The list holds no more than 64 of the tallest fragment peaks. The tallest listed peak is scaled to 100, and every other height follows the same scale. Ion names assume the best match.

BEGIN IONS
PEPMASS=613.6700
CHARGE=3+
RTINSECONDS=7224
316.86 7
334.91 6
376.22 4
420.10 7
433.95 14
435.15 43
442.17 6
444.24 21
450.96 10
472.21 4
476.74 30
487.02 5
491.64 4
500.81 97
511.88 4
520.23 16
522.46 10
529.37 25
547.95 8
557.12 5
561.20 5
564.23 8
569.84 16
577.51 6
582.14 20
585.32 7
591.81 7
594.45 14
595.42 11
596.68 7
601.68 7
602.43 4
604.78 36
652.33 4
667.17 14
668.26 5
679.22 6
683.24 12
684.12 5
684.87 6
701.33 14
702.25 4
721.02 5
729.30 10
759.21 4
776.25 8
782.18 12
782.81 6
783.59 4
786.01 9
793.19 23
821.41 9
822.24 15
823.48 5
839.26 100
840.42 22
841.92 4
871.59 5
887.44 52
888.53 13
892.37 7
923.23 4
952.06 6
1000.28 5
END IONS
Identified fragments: {"839.26": "y8", "500.81": "b7++", "887.44": "b6", "476.74": "y9++", "529.37": "b8++", "840.42": "y8 isotope", "444.24": "b6++", "520.23": "b8-H2O++", "569.84": "y10++", "822.24": "y8-NH3", "701.33": "b5", "667.17": "y6", "888.53": "b6 isotope", "782.18": "y7", "683.24": "b5-H2O", "729.30": "b12++", "786.01": "b13++", "420.10": "y8++", "668.26": "y6 isotope", "684.12": "b5-H2O isotope", "702.25": "b5 isotope"}
Best match: (tmt)-GLTLSWIGDGNNILH (confidence 0.90)
Monoisotopic mass: 1837.9889 Da
Error: -0.4 ppm
Cleavages seen: 7 of 14
Taxon: Mus musculus

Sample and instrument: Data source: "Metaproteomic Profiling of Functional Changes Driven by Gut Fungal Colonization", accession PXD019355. The sample was sourced from Mus musculus. Jejunal tissue lysed by bead-beating, trypsin digested, TMT 6-plex labelled, C18 nanoLC 120 min gradient, Orbitrap Fusion Lumos with MS2 and MS3 (SPS) acquisition. Sample conditions: material: jejunal tissue. Digestion: trypsin. Which instrument and fragmentation? Orbitrap Fusion Lumos and CID. MS2 resolution: low (0.5 m/z tolerance).